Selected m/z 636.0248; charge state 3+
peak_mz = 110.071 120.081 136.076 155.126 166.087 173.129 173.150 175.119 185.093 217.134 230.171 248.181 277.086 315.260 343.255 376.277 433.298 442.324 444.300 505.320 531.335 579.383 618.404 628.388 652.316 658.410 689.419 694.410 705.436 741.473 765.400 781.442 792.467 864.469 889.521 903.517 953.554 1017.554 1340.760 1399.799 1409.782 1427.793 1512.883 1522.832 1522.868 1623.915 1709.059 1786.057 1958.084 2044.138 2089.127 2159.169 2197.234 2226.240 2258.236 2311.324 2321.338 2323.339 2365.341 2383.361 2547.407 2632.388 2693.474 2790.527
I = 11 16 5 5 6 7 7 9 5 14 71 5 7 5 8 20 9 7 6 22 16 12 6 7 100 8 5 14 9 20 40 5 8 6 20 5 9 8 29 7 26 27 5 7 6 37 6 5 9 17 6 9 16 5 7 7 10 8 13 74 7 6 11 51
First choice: (+229.16)-ITSPLM(+15.99)EPSSIEK(+229.16) 0.99
Mods: a TMT 6/10/11-plex tag on the N-terminus, oxidation on M6 and a TMT 6/10/11-plex tag on K13; Formula: C78[13C]8H146N16[15N]2O27S; Theoretical neutral mass: 1905.0535 Da; Precursor mass error: -0.5 ppm; Explained intensity: 25%; Cleavages seen: 11 of 12; From protein: Proteasome subunit alpha type-5 (PSMA5, P28066); Location: 54-66; Residues whose order the peaks leave open: M6-E7
Fragment assignments: 376.277 y1, 505.320 y2, 618.404 y3, 705.436 y4, 792.467 y5, 889.521 y6, 343.255 b1, 444.300 b2, 531.335 b3, 628.388 b4, 741.473 b5, 1017.554 b7, 953.554 b7-CH4SO, 315.260 a1, 230.171 whole tag

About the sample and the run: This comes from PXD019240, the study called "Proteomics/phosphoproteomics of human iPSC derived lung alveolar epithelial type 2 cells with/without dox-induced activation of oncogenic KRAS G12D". Biological source: Homo sapiens. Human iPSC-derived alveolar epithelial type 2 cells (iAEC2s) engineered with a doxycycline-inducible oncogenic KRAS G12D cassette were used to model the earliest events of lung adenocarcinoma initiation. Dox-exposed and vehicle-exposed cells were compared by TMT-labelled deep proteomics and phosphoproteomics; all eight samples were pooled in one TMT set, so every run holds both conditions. Sample conditions: strain: iPSC line with NKX2-1 GFP and SFTPC tdTomato reporters; material: iPSC-derived alveolar epithelial type 2 cells; genotype: doxycycline-inducible KRAS G12D in AAVS1; extract: whole proteome; tmt mix: doxycycline vs vehicle. The peptides result from digestion with trypsin. Instrument: Q Exactive HF-X. Note that fragments of known charge are reported as if singly charged.